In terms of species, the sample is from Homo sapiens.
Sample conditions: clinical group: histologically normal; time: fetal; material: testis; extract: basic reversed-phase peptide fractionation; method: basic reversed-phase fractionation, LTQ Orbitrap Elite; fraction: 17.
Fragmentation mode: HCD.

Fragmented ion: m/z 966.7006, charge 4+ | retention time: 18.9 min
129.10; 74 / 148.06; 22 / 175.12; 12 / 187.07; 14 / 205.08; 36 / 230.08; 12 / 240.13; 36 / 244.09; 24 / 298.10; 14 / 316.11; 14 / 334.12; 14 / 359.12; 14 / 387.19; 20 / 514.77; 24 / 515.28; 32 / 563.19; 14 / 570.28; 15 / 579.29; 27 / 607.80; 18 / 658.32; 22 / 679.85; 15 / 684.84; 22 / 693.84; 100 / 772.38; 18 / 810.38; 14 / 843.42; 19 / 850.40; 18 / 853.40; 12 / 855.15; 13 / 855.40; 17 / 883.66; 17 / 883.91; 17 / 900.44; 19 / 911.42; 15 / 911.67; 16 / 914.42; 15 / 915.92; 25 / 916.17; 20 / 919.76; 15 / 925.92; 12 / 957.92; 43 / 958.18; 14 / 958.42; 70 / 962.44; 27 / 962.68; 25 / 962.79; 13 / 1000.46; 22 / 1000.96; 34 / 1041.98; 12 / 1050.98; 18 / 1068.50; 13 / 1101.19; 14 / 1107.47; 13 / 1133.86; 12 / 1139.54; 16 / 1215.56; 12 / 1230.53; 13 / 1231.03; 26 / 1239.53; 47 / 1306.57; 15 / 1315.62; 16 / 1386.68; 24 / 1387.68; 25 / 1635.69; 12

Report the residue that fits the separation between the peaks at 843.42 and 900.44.
The match is glycine (G): gap 57.02, residue mass 57.02.

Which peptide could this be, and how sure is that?
KEEKQEAGKEGTAPSENGETKAEEAQKTESVDNEGE
Est. probability: 99%

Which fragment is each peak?
148.06 y1 | 205.08 y2 | 334.12 y3 | 563.19 y5 | 1107.47 y10 | 1306.57 y12 | 1635.69 y15 | 1239.53 y23++ | 387.19 b3 | 515.28 b4 | 772.38 b6 | 843.42 b7 | 900.44 b8 | 514.77 b9++ | 579.29 b10++ | 607.80 b11++ | 658.32 b12++ | 1386.68 b13 | 693.84 b13++ | 850.40 b16++ | 1000.46 b19++ | 1050.98 b20++ | 810.38 b23+++ | 853.40 b24+++ | 919.76 b26+++ | 1101.19 b31+++ | 1139.54 b32+++ | 187.07 y2-H2O | 316.11 y3-H2O | 1230.53 y23-H2O++ | 1231.03 y23-NH3++ | 240.13 b2-H2O | 570.28 b10-H2O++ | 684.84 b13-H2O++ | 1041.98 b20-H2O++ | 962.44 precursor-NH3++++ | 230.08 int(DN) | 244.09 int(EN) | 359.12 int(DNE) | 962.68 precursor-NH3++++ 13C | 1000.96 b19++ 13C | 1387.68 b13 13C

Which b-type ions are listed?
b3, b4, b6, b7, b8, b9, b10, b11, b12, b13, b16, b19, b20, b23, b24, b26, b31 and b32.

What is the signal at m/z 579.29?
You are looking at b10++ at m/z 579.29, which corresponds to the first 10 residues (KEEKQEAGKE), charge 2+.

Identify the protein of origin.
High mobility group nucleosome-binding domain-containing protein 3 (HMGN3, Q15651), residues 64 to 99.

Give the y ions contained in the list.
y1, y2, y3, y5, y10, y12, y15 and y23.